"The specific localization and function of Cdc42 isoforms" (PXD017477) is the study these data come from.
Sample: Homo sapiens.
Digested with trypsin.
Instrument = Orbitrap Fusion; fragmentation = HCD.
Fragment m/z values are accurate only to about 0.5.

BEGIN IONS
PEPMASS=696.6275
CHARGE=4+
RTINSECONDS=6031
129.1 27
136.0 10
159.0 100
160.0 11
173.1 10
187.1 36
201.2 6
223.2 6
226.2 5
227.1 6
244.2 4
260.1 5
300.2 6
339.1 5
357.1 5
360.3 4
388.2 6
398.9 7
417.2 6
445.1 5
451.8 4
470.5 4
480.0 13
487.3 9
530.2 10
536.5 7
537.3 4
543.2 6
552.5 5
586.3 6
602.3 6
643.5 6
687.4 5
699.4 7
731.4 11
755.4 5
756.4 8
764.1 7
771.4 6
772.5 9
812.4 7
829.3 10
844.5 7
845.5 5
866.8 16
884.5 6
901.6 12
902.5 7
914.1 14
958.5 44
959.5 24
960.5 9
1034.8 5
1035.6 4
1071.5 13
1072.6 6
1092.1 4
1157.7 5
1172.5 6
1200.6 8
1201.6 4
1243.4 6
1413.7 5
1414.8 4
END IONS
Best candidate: SVIGLMDIKPVDWEEIGGLEDVKLK
Estimated probability: 99%
Elemental formula: C126H207N29O39S
Calculated monoisotopic mass: 2782.4827 Da
Precursor mass error: -0.6 ppm
Share of listed intensity explained: 65%
Cleavages seen: 17 of 24
Protein match: ATPase family gene 2 protein homolog B (AFG2B, Q9BVQ7)
Location: 451-475
Precursor neutral mass: 2782.481 Da
Peak identities:
| m/z | ion |
|---|---|
| 129.1 | y1-H2O |
| 159.0 | immonium W |
| 187.1 | b2 |
| 244.2 | y4(2+) |
| 260.1 | y2 |
| 300.2 | b3 |
| 339.1 | b4-H2O |
| 357.1 | b4 |
| 388.2 | y3 |
| 480.0 | y9(2+) |
| 487.3 | y4 |
| 602.3 | y5 |
| 731.4 | y6 |
| 829.3 | b8 |
| 844.5 | y7 |
| 866.8 | y23(3+) |
| 884.5 | y8-NH3 |
| 901.6 | y8 |
| 902.5 | y8 13C |
| 914.1 | y16(2+) |
| 958.5 | y9 |
| 959.5 | y9 13C |
| 1034.8 | y18(2+) |
| 1071.5 | y10 |
| 1072.6 | y10 13C |
| 1157.7 | y20(2+) |
| 1200.6 | y11 |
| 1201.6 | y11 13C |